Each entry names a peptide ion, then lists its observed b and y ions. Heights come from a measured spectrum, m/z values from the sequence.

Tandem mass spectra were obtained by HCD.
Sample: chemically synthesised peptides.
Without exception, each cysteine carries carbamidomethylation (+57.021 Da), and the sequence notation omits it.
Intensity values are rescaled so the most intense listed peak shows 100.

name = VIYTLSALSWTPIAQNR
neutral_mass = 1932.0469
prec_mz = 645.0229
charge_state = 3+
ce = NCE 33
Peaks
175.119=12 <y1>,
213.160=16 <b2>,
349.701=23 <y6++>,
376.223=3 <b3>,
400.225=4 <y7++>,
417.220=3 <y3>,
477.271=4 <b4>,
488.258=32 <y4>,
590.355=3 <b5>,
601.342=12 <y5>,
698.394=100 <y6>,
799.442=15 <y7>,
985.521=10 <y8>,
1072.553=13 <y9>
$$$$

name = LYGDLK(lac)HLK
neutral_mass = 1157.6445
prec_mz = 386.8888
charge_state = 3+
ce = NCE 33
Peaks
147.113=75 <y1>,
260.197=42 <y2>,
277.155=6 <b2>,
299.190=5 <y4++>,
355.732=35 <y5++>,
397.256=100 <y3>,
413.245=18 <y6++>,
441.756=21 <y7++>,
597.372=93 <y4>,
710.456=43 <y5>,
825.483=18 <y6>,
882.504=67 <y7>
$$$$

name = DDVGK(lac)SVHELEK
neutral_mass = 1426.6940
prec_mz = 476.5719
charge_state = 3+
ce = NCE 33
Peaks
147.113=83 <y1>,
231.061=60 <b2>,
276.155=20 <y2>,
328.174=10 <y5++>,
330.130=3 <b3>,
377.708=2 <y6++>,
389.239=17 <y3>,
421.224=12 <y7++>,
518.282=19 <y4>,
521.282=27 <y8++>,
549.793=91 <y9++>,
599.327=18 <y10++>,
655.341=49 <y5>,
656.841=3 <y11++>,
674.299=3 <b6>,
754.409=20 <y6>,
841.441=100 <y7>,
1041.557=6 <y8>,
1098.579=15 <y9>
$$$$

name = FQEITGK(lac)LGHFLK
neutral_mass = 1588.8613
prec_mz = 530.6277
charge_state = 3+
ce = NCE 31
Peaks
147.113=70 <y1>,
204.136=5 <y3++>,
260.197=29 <y2>,
272.666=1 <y4++>,
276.134=100 <b2>,
301.176=14 <y5++>,
357.719=7 <y6++>,
405.177=32 <b3>,
407.265=33 <y3>,
457.777=15 <y7++>,
486.287=21 <y8++>,
495.269=12 <b8++>,
518.261=13 <b4>,
536.811=71 <y9++>,
544.324=16 <y4>,
592.309=4 <b10++>,
593.353=22 <y10++>,
601.346=88 <y5>,
619.309=7 <b5>,
657.874=23 <y11++>,
665.843=1 <b11++>,
676.330=2 <b6>,
714.430=75 <y6>,
721.904=4 <y12++>,
876.446=2 <b7>,
914.546=17 <y7>,
971.567=47 <y8>,
989.530=1 <b8>,
1072.615=64 <y9>,
1183.611=1 <b10>,
1185.699=6 <y10>,
1314.742=1 <y11>
$$$$

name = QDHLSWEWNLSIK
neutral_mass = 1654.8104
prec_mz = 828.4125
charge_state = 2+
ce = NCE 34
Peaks
147.113=55 <y1>,
244.093=8 <b2>,
260.197=33 <y2>,
347.229=55 <y3>,
381.152=76 <b3>,
460.313=26 <y4>,
494.236=19 <b4>,
574.356=26 <y5>,
581.268=15 <b5>,
598.760=5 <b9++>,
655.302=3 <b10++>,
706.870=14 <y11++>,
760.435=35 <y6>,
764.383=2 <y12++>,
767.347=9 <b6>,
889.478=24 <y7>,
896.390=29 <b7>,
1075.557=29 <y8>,
1082.469=11 <b8>,
1162.589=100 <y9>,
1196.512=13 <b9>,
1275.673=31 <y10>,
1309.596=3 <b10>,
1396.628=3 <b11>,
1412.732=6 <y11>
$$$$

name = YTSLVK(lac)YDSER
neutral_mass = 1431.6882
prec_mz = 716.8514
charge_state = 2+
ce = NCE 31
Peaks
175.119=23 <y1>,
265.118=100 <b2>,
335.146=4 <y5++>,
352.150=6 <b3>,
391.194=16 <y3>,
465.234=3 <b4>,
484.738=5 <y7++>,
506.221=12 <y4>,
541.280=4 <y8++>,
564.303=6 <b5>,
635.320=1 <y10++>,
669.284=34 <y5>,
764.419=1 <b6>,
869.400=57 <y6>,
968.468=39 <y7>,
1081.552=11 <y8>,
1129.541=2 <b9>,
1168.584=35 <y9>,
1269.632=5 <y10>
$$$$

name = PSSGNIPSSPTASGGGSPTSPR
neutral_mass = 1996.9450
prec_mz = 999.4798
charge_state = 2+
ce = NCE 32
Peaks
175.119=2 <y1>,
185.092=5 <b2>,
272.124=2 <b3>,
272.172=9 <y2>,
359.204=2 <y3>,
443.188=52 <b5>,
556.273=100 <b6>,
644.336=4 <y6>,
653.325=5 <b7>,
721.847=1 <y16++>,
740.357=2 <b8>,
758.379=1 <y8>,
778.389=2 <y17++>,
815.401=3 <y9>,
827.389=10 <b9>,
902.433=6 <y10>,
973.470=5 <y11>,
1025.490=1 <b11>,
1096.527=4 <b12>,
1171.570=19 <y13>,
1258.602=6 <y14>,
1345.634=3 <y15>,
1441.655=1 <b17>,
1442.687=84 <y16>,
1555.771=1 <y17>
$$$$

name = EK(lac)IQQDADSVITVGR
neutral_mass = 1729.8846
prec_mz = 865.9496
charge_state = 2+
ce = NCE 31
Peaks
175.119=100 <y1>,
232.140=50 <y2>,
330.166=90 <b2>,
331.209=24 <y3>,
432.257=44 <y4>,
443.250=33 <b3>,
459.256=3 <y9++>,
545.341=13 <y5>,
571.309=3 <b4>,
644.409=16 <y6>,
731.441=20 <y7>,
801.428=2 <y14++>,
814.394=5 <b6>,
846.468=4 <y8>,
917.505=13 <y9>,
1032.532=44 <y10>,
1160.591=58 <y11>,
1401.733=29 <y13>
$$$$

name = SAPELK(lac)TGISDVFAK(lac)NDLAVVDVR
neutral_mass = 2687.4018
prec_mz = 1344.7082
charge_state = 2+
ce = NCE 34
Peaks
159.076=2 <b2>,
175.119=24 <y1>,
256.129=3 <b3>,
274.187=100 <y2>,
385.172=9 <b4>,
389.214=16 <y3>,
488.283=16 <y4>,
498.256=10 <b5>,
587.351=13 <y5>,
658.388=18 <y6>,
698.372=15 <b6>,
771.472=21 <y7>,
799.420=3 <b7>,
856.441=3 <b8>,
886.499=10 <y8>,
1000.542=15 <y9>,
1200.658=15 <y10>,
1271.695=18 <y11>,
1418.764=22 <y12>,
1517.832=17 <y13>,
1632.859=7 <y14>,
1719.891=31 <y15>,
1832.975=4 <y16>,
1889.997=12 <y17>,
1991.044=12 <y18>
$$$$

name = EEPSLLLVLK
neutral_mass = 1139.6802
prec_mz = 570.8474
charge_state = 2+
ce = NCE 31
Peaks
147.113=37 <y1>,
259.092=22 <b2>,
260.197=18 <y2>,
359.265=10 <y3>,
441.805=100 <y8++>,
472.349=12 <y4>,
585.433=22 <y5>,
698.517=7 <y6>,
785.549=30 <y7>,
882.602=32 <y8>
$$$$

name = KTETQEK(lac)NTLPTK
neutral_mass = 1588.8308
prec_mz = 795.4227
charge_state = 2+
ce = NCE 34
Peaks
147.113=44 <y1>,
230.150=11 <b2>,
248.160=18 <y2>,
345.213=100 <y3>,
359.193=4 <b3>,
458.297=10 <y4>,
459.232=5 <b7++>,
559.345=5 <y5>,
566.778=9 <b9++>,
588.299=4 <b5>,
673.388=5 <y6>,
717.341=5 <b6>,
873.504=8 <y7>,
917.457=13 <b7>,
1002.547=11 <y8>,
1031.500=10 <b8>,
1130.605=6 <y9>,
1132.548=13 <b9>,
1231.653=10 <y10>,
1245.632=26 <b10>,
1360.695=12 <y11>,
1461.743=13 <y12>
$$$$